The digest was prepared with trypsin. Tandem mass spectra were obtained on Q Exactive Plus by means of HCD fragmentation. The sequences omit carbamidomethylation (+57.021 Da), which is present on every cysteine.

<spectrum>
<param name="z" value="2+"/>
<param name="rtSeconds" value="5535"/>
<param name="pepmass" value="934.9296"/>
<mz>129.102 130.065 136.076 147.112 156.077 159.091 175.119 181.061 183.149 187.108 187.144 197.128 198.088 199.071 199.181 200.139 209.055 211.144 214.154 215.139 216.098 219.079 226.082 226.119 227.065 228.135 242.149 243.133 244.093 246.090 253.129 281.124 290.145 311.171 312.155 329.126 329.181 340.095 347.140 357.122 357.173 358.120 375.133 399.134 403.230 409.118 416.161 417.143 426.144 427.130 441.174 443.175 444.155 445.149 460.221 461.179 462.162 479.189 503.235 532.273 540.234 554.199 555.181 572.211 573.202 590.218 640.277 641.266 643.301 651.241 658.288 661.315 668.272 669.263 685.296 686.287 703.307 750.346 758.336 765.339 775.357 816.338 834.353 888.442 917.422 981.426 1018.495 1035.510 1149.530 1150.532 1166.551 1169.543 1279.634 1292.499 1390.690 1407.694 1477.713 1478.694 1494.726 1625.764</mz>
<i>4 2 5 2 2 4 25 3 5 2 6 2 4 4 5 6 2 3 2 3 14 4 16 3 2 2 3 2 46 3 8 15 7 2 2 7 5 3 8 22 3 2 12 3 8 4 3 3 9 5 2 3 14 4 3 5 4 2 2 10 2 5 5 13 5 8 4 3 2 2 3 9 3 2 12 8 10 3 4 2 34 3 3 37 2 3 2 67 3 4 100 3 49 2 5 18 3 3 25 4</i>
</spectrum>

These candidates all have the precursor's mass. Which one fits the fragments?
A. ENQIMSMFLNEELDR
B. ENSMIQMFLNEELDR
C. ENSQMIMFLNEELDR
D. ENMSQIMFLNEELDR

Answer: D

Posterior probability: 99%
Identified fragments:
175.119 y(1)
200.139 internal LN-CO
214.154 internal QI-CO
215.139 internal EL-CO
216.098 a(2)
219.079 internal MS
226.082 b(2)-H2O
227.065 b(2)-NH3
228.135 internal LN
242.149 internal QI
243.133 internal EL
244.093 b(2)
246.090 internal NM
290.145 y(2)
311.171 internal SQI-H2O
329.181 internal SQI
347.140 a(3)
357.122 b(3)-H2O
375.133 b(3)
403.230 y(3)
444.155 b(4)-H2O
460.221 internal MSQI
461.179 internal NMSQ
462.162 b(4)
532.273 y(4)
572.211 b(5)-H2O
573.202 b(5)-NH3
590.218 b(5)
643.301 y(5)-H2O
661.315 y(5)
685.296 b(6)-H2O
686.287 b(6)-NH3
703.307 b(6)
758.336 y(6)-NH3
775.357 y(6)
816.338 b(7)-H2O
834.353 b(7)
888.442 y(7)
1035.510 y(8)
1149.530 y(9)-NH3
1150.532 y(9)-NH3 13C
1166.551 y(9)
1279.634 y(10)
1407.694 y(11)
1494.726 y(12)
1625.764 y(13)